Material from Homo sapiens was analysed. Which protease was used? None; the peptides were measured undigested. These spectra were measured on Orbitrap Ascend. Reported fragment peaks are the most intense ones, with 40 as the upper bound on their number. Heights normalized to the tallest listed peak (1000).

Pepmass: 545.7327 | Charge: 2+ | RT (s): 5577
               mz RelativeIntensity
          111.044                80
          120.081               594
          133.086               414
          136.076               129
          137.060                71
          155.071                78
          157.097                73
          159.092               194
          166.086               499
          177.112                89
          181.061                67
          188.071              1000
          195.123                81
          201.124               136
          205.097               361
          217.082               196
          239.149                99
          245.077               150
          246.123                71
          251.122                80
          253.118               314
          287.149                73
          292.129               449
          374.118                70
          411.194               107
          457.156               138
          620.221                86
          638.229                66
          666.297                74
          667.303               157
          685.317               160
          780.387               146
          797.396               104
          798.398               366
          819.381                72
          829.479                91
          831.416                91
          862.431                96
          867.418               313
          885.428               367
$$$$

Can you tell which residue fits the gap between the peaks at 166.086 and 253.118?
The separation is 87.032, consistent with serine (S) at residue mass 87.032.

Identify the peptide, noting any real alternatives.
DEETYLSSF [confident, 99%]

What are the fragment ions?
mz,ion
120.08,imm. F
136.08,imm. Y
166.09,y1+
217.08,a2+
245.08,b2+
253.12,y2+
374.12,b3+
457.16,b4-H2O+
620.22,b5-H2O+
638.23,b5+

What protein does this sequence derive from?
Exosome RNA helicase MTR4 (MTREX, P42285), residues 954 to 962.

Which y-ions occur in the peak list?
y1 and y2.

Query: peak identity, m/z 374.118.
For m/z 374.118, the assignment is b3+: the first 3 residues (DEE), charge 1+.